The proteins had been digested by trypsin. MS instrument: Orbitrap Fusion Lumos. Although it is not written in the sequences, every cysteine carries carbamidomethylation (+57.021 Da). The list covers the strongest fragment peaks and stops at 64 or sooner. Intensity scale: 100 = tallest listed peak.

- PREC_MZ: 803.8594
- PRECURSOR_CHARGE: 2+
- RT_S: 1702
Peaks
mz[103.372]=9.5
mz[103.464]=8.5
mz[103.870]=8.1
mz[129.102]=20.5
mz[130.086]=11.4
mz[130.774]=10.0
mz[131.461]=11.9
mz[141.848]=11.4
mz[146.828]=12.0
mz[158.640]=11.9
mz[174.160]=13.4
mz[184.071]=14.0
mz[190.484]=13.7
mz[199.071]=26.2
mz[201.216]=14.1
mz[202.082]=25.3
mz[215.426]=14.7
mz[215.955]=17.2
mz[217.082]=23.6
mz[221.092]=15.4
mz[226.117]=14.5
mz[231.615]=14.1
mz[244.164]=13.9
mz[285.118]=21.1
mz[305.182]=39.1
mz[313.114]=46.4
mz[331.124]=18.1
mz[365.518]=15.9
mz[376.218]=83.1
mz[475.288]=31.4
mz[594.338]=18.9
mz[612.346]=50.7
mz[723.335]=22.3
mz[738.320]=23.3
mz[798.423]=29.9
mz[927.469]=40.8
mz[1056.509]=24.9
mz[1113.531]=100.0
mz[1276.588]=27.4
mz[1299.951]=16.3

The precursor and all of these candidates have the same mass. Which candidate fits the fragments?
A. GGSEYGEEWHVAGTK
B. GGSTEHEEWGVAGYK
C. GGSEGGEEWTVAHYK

Which one? A, GGSEYGEEWHVAGTK.

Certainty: 99%
Peak assignments:
  1113.531 y10
  376.218 y4
  612.346 y6
  313.114 b4-H2O
  927.469 y8
  305.182 y3
  475.288 y5
  798.423 y7
  1276.588 y11
  199.071 internal-SE-H2O
  202.082 b3
  1056.509 y9
  217.082 internal-SE
  738.320 y13-NH3++
  129.102 y1-H2O
  594.338 y6-H2O
  331.124 b4
  221.092 internal-YG
  184.071 b3-H2O
  130.086 y1-NH3